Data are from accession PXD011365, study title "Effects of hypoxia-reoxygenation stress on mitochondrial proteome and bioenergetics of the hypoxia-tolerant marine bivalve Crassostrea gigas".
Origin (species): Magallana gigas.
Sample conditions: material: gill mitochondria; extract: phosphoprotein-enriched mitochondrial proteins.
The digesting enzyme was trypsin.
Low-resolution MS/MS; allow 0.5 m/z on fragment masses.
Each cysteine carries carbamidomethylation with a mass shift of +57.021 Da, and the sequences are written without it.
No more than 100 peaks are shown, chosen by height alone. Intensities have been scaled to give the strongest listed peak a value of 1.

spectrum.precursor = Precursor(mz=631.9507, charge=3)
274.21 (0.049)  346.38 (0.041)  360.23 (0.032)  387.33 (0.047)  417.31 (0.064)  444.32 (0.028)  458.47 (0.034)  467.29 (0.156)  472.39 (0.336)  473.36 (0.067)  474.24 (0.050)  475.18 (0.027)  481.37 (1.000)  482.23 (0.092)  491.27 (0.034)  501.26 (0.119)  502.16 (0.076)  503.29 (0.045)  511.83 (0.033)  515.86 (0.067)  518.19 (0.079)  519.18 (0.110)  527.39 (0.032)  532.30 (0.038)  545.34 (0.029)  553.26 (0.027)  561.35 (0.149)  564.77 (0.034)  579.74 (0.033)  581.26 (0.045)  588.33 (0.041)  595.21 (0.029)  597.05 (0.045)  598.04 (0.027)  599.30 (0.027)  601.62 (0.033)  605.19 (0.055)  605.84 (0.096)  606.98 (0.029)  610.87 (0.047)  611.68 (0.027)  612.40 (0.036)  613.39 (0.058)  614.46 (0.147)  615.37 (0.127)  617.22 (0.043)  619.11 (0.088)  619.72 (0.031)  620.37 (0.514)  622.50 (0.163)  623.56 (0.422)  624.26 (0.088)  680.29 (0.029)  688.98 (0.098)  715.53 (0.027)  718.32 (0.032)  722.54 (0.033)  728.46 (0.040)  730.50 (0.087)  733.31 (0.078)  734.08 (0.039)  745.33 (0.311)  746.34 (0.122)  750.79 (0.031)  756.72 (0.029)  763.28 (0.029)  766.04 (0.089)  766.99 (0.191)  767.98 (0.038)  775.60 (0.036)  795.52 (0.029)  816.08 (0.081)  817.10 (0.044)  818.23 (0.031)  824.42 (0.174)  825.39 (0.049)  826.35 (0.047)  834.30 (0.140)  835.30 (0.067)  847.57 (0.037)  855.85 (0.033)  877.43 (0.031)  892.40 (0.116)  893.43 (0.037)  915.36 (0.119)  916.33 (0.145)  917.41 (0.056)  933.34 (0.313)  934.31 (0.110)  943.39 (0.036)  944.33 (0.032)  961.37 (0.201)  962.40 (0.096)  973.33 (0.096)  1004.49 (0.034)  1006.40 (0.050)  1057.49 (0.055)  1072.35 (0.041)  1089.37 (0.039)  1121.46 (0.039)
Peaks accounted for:
y4: 417.31
b8++: 467.29
y9-H2O++: 472.39
y9++: 481.37
y5-NH3: 501.26
y5: 518.19
y6: 619.11
b12++: 688.98
b13-H2O++: 730.50
y7: 733.31
b14-H2O++: 766.04
y14-H2O++: 766.99
b7: 834.30
b7 isotope: 835.30
b8-H2O: 915.36
b8: 933.34
b8 isotope: 934.31
y9: 961.37
y9 isotope: 962.40
Suggested sequence: QNTPDDYVPMNTTAGNR (very strong)
Formula: C77H120N24O30S; Error: -1.1 ppm; Backbone bonds with an ion: 6 of 16; Order not shown by the fragments: Q1-Y7, P9-M10, A14-R17